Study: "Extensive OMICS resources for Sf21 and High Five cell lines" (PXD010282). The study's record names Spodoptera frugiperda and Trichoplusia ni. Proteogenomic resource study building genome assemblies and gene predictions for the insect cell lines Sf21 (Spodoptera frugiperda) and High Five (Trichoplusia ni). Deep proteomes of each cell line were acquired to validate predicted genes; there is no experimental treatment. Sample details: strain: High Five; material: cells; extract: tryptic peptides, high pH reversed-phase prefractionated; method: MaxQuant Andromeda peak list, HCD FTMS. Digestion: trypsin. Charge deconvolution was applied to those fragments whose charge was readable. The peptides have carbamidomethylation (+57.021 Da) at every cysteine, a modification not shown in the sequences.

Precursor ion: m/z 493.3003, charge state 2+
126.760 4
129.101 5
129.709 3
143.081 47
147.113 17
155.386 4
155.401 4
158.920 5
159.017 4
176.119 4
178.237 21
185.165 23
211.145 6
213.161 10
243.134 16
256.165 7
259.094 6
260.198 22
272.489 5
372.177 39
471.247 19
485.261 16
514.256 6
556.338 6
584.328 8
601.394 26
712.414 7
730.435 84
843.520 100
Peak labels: y1 +K at 147.11; y2 +L at 260.20; y5 +ELV at 601.39; y6 +E at 730.44; y7 +L at 843.52; b1 +[+43.0058]-V at 143.08; b2 +L at 256.17; b4 +EE at 514.26; y1-H2O at 129.10; int. LV-CO at 185.17; int. LV at 213.16; int. LE at 243.13; int. EE at 259.09; int. LEE at 372.18; int. EELV at 471.25; int. LEEL at 485.26
ID: [+43.0058]-VLEELVLK, very likely
PTMs: carbamylation on the N-terminus
Formula: C45H80N10O14
Theoretical neutral mass: 984.5855 Da
Precursor mass error: +0.5 ppm
Share of listed intensity explained: 84%
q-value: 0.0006
Source protein: Pyridoxal-dependent decarboxylase domain-containing protein 1 (LOC113494790, A0A7E5VL92)
Precursor neutral mass: 984.586 Da